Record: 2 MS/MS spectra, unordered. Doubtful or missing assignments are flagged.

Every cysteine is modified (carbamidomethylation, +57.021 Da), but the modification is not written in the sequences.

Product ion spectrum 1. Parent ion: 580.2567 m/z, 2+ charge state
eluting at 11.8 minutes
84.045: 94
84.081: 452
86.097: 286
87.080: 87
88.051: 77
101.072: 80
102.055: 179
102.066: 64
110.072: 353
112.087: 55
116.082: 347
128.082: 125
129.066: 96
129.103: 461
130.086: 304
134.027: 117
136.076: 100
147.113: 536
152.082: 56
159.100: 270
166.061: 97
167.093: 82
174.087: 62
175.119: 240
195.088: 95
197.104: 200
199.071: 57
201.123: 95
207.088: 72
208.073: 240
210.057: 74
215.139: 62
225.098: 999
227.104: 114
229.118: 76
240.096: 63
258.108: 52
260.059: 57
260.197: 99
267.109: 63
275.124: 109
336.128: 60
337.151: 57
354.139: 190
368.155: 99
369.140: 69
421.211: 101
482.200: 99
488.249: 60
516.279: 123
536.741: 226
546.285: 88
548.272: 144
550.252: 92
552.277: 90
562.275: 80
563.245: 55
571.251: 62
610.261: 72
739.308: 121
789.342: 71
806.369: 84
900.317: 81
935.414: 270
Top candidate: SHEQQ[+0.9840]ECIK
Match confidence: long shot, 35%
Assigned peaks:
immonium E-H2O: 84.045
immonium K-NH3: 84.081
immonium L/I: 86.097
immonium Q: 101.072
immonium E: 102.055
immonium H: 110.072
y1-H2O: 129.103
y1-NH3: 130.086
y1: 147.113
a2: 197.104
b2-H2O: 207.088
b2: 225.098
int EQ-H2O: 240.096
int EQ: 258.108
y2: 260.197
int HE: 267.109
b3-H2O: 336.128
b3: 354.139
b4: 482.200
y8(2+): 536.741
p-H2O(2+): 571.251
y6-NH3: 789.342
y6: 806.369
b7: 900.317
y7: 935.414

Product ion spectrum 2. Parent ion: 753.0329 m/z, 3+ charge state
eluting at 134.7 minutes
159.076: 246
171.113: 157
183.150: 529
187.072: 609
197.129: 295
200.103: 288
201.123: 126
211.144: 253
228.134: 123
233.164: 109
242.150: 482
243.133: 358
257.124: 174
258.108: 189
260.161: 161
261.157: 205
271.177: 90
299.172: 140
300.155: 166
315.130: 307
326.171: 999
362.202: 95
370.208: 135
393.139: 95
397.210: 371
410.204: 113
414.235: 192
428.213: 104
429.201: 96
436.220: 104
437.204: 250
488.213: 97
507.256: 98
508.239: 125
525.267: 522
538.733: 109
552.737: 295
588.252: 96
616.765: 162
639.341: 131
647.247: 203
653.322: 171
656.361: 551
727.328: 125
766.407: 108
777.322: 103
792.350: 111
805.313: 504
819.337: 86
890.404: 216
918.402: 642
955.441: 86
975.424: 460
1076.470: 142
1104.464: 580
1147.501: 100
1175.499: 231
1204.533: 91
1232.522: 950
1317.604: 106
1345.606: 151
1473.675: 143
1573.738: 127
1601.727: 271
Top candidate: no peptide assigned

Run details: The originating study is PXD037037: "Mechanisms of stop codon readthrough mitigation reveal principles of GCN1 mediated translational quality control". Organisms in this study: Caenorhabditis elegans and Homo sapiens. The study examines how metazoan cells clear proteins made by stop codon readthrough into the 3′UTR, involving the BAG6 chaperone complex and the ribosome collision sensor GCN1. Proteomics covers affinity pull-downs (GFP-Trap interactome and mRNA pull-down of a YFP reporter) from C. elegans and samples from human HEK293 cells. Enzyme: trypsin. Fragmentation was carried out by HCD, with Q Exactive HF as the instrument.